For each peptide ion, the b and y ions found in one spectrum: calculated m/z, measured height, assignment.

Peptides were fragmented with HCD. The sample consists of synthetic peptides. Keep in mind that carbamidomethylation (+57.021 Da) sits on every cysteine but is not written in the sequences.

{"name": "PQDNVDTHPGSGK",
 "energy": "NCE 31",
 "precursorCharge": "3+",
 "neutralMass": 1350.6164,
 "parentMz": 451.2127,
 "mz": [147.113, 204.134, 223.124, 226.119, 291.166, 342.177, 348.188, 399.691, 445.241, 454.199, 455.188, 554.257, 563.760, 582.299, 627.789, 669.284, 770.332, 798.374],
 "int": [16, 5, 7, 26, 8, 32, 6, 6, 100, 9, 8, 9, 18, 25, 18, 20, 8, 14],
 "ion": ["y1", "y2", "y5^2", "b2", "y3", "y7^2", "y4", "y8^2", "y5", "b8^2", "b4", "b5", "y11^2", "y6", "y12^2", "b6", "b7", "y8"]}

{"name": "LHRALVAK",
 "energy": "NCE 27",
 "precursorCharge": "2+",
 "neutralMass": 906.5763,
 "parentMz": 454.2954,
 "mz": [147.113, 218.150, 251.150, 296.190, 317.218, 345.724, 381.243, 397.753, 591.373, 657.441, 690.441, 761.478, 794.500],
 "int": [81, 50, 13, 11, 10, 30, 27, 42, 33, 21, 78, 100, 3],
 "ion": ["y1", "y2", "b2", "b5^2", "y3", "b6^2", "b7^2", "y7^2", "b5", "y6", "b6", "b7", "y7"]}

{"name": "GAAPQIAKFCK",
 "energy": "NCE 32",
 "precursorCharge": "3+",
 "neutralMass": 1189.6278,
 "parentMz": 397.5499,
 "mz": [129.066, 147.113, 200.103, 291.657, 297.156, 307.143, 327.176, 383.718, 447.747, 454.212, 496.273, 531.792, 582.307, 653.344, 766.428, 894.487, 991.539],
 "int": [95, 17, 14, 3, 10, 47, 5, 4, 12, 56, 100, 11, 25, 61, 69, 21, 2],
 "ion": ["b2", "y1", "b3", "y4^2", "b4", "y2", "y5^2", "y6^2", "y7^2", "y3", "y8^2", "y9^2", "y4", "y5", "y6", "y7", "y8"]}

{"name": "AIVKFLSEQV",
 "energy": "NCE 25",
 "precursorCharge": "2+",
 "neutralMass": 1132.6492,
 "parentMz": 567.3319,
 "mz": [118.086, 185.128, 246.145, 284.197, 336.726, 375.187, 380.242, 412.292, 444.763, 462.219, 475.271, 508.792, 531.813, 559.360, 672.444, 722.372, 759.476, 850.467, 888.519, 949.535, 1016.578],
 "int": [26, 100, 52, 19, 1, 5, 2, 6, 16, 21, 3, 16, 1, 13, 63, 7, 23, 19, 49, 43, 25],
 "ion": ["y1", "b2", "y2", "b3", "b6^2", "y3", "b7^2", "b4", "b8^2", "y4", "y8^2", "b9^2", "y9^2", "b5", "b6", "y6", "b7", "y7", "b8", "y8", "b9"]}